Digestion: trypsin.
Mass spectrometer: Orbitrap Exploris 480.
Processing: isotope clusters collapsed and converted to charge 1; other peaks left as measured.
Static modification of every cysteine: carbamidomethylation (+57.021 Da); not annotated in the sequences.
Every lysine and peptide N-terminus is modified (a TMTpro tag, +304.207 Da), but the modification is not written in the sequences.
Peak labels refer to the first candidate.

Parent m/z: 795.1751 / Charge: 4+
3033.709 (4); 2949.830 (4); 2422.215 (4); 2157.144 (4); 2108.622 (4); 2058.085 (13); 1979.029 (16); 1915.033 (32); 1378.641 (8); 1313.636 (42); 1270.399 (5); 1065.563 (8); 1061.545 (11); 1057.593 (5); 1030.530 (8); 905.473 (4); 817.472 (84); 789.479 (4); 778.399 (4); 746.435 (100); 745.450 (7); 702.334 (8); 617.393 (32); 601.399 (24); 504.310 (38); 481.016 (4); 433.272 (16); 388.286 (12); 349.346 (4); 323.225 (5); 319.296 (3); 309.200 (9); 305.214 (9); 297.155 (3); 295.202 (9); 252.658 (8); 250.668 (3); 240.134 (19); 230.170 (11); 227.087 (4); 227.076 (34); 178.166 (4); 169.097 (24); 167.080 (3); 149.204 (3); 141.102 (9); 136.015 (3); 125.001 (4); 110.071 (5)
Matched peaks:
- y12 2+, 905.473
- y16 2+, 1061.545
- b1, 433.272
- b2, 504.310
- b3, 617.393
- b4, 746.435
- b5, 817.472
- y6-CH4SO, 702.334
- y11-CH4SO, 1313.636
- y16-CH4SO, 2058.085
- a5, 789.479
- internal AP-CO, 141.102
- internal AP, 169.097
- internal APA, 240.134
- internal PAAG, 297.155
- internal PAK, 601.399
- tag ion, 305.214
Suggested sequence: QAIEAPAAGSPAKPWTNLGVCQM(ox)R
Confidence: 90%
Mods: oxidation on M23
Precursor error: -0.2 ppm
Share of listed intensity explained: 65%
Backbone bonds with an ion: 7 of 23
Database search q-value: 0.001
Observed mass: 3176.671 Da